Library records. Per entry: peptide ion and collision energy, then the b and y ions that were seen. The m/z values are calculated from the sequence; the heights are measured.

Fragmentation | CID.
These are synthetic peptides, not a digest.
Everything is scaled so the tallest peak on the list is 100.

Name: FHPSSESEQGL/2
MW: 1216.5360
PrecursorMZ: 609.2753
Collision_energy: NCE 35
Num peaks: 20
189.123 11 y2+
285.135 30 b2+
317.182 17 y3+
446.225 4 y4+
451.188 20 b8++
469.219 7 b4+
515.217 87 b9++
533.257 15 y5+
535.741 24 y10++
543.728 100 b10++
556.251 7 b5+
662.299 4 y6+
685.294 37 b6+
749.331 24 y7+
772.326 26 b7+
836.363 2 y8+
901.369 72 b8+
933.416 26 y9+
1029.427 74 b9+
1086.449 13 b10+

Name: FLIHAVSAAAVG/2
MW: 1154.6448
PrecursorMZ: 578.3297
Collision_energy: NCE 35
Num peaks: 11
175.108 1 y2+
246.145 1 y3+
317.182 1 y4+
455.761 3 b9++
475.251 2 y6+
491.279 43 b10++
540.814 100 b11++
681.408 3 b6+
839.477 3 b8+
910.515 5 b9+
981.552 31 b10+

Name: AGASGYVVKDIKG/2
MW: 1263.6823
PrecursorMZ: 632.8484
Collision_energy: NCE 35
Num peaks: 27
204.134 9 y2+
287.135 3 b4+
317.218 40 y3+
344.156 3 b5+
379.742 1 y7++
417.229 1 b9++
432.245 10 y4+
461.274 4 y8++
474.743 4 b10++
489.785 15 y9++
507.220 7 b6+
531.285 2 b11++
533.301 24 y10++
560.340 25 y5+
568.819 15 y11++
595.332 10 b12++
597.330 12 y12++
606.288 16 b7+
659.409 24 y6+
705.357 10 b8+
758.477 28 y7+
833.452 8 b9+
921.540 10 y8+
948.479 100 b10+
978.562 15 y9+
1061.563 75 b11+
1065.594 5 y10+

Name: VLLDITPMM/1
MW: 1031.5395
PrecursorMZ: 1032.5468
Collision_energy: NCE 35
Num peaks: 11
326.244 1 b3+
378.152 24 y3+
441.271 12 b4+
479.199 38 y4+
554.355 10 b5+
592.283 6 y5+
655.403 100 b6+
707.310 3 y6+
752.455 10 b7+
820.394 14 y7+
883.496 34 b8+

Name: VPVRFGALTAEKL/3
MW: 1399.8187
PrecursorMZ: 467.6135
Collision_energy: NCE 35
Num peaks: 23
197.128 7 b2+
260.197 5 y2+
281.166 12 y5++
328.698 7 b6++
337.708 5 y6++
364.216 9 b7++
389.239 9 y3+
401.737 5 y8++
420.758 33 b8++
452.298 5 b4+
460.277 14 y4+
506.801 5 b10++
553.322 7 y10++
561.324 44 y5+
571.322 12 b11++
599.366 5 b5+
602.856 51 y11++
635.369 16 b12++
651.382 100 y12++
656.388 5 b6+
674.408 7 y6+
727.425 14 b7+
840.509 7 b8+

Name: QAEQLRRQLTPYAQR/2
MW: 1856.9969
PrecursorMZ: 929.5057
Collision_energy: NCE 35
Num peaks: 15
634.331 8 y5+
701.407 2 y11++
726.389 6 b6+
735.378 10 y6+
765.437 25 y12++
778.421 8 b13++
829.958 25 y13++
842.450 100 b14++
848.462 4 y7+
865.476 6 y14++
882.490 10 b7+
976.521 10 y8+
1123.633 2 b9+
1132.622 6 y9+
1683.893 2 b14+

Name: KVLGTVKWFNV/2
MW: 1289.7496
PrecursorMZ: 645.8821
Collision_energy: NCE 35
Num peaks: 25
228.171 11 b2+
232.129 11 y2+
341.255 12 b3+
379.198 8 y3+
396.724 1 y6++
398.276 5 b4+
456.787 2 b8++
475.758 1 y8++
499.324 17 b5+
530.321 24 b9++
532.300 5 y9++
565.277 24 y4+
581.835 6 y10++
587.343 66 b10++
598.392 37 b6+
693.372 31 y5+
726.487 29 b7+
792.440 25 y6+
893.488 12 y7+
912.567 22 b8+
950.509 48 y8+
1059.635 42 b9+
1063.594 100 y9+
1162.662 37 y10+
1173.678 1 b10+